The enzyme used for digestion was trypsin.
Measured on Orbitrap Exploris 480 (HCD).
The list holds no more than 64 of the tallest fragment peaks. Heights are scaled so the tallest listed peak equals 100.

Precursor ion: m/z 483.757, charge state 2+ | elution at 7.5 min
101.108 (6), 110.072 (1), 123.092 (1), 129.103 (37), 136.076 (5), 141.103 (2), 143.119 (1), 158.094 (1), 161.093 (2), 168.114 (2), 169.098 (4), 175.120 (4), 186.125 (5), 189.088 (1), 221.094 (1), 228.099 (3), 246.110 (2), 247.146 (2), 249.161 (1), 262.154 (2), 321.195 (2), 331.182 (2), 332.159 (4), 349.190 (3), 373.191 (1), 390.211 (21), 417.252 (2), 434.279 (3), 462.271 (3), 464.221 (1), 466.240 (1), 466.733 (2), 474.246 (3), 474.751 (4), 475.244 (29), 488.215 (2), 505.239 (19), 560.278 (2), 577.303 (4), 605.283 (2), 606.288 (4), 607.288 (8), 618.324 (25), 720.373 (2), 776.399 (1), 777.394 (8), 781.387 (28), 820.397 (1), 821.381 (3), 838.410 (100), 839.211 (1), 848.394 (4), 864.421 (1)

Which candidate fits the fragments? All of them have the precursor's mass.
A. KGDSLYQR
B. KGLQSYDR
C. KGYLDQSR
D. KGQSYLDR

KGYLDQSR, choice C. Series b and y, matched ions: 5 for A, 4 for B, 11 for C and 4 for D.

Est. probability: 99%
Fragment matches: 175.120 y1 | 262.154 y2 | 390.211 y3 | 505.239 y4 | 618.324 y5 | 781.387 y6 | 838.410 y7 | 186.125 b2 | 349.190 b3 | 462.271 b4 | 577.303 b5 | 158.094 y1-NH3 | 488.215 y4-NH3 | 820.397 y7-H2O | 821.381 y7-NH3 | 168.114 b2-H2O | 169.098 b2-NH3 | 331.182 b3-H2O | 332.159 b3-NH3 | 560.278 b5-NH3 | 101.108 a1 | 321.195 a3 | 434.279 a4 | 474.751 prec-H2O^2 | 475.244 prec-NH3^2 | 221.094 int. GY | 136.076 Imm-Y